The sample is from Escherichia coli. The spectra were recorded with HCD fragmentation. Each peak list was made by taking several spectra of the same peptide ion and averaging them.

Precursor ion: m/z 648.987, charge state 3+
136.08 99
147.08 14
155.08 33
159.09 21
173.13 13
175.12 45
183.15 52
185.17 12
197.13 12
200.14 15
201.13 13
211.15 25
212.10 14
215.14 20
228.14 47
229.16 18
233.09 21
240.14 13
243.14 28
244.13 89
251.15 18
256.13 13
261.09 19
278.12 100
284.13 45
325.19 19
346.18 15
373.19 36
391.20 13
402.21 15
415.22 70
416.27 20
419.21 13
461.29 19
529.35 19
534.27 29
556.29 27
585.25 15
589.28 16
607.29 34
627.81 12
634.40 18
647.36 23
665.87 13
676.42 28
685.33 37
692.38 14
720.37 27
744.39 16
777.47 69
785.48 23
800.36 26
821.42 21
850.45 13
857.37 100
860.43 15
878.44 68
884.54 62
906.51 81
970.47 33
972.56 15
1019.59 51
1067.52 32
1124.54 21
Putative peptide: RTN[Deamidated]FSLTGPLGDEFSFR 0.99
Modified residues: deamidation on N3
Monoisotopic mass: 1943.9377 Da
Intensity explained: 27%
Source protein: Ferrienterobactin receptor (fepA, P05825)
Stretches of unproven order: R1-N3, F4-S5, L10-G11, F14-F16
Ions assigned: y1 at 175.12 | internal-TGP at 256.13 | internal-GPLG at 325.19 | b3 at 373.19 | b7-H2O^2 at 402.21 | y9^2 at 534.27 | y4 at 556.29 | b5-H2O at 589.28 | b5 at 607.29 | y5 at 685.33 | a6 at 692.38 | b6 at 720.37 | y6 at 800.36 | b7 at 821.42 | a8 at 850.45 | b8-H2O at 860.43 | b8 at 878.44 | y8 at 970.47 | y9 at 1067.52 | y10 at 1124.54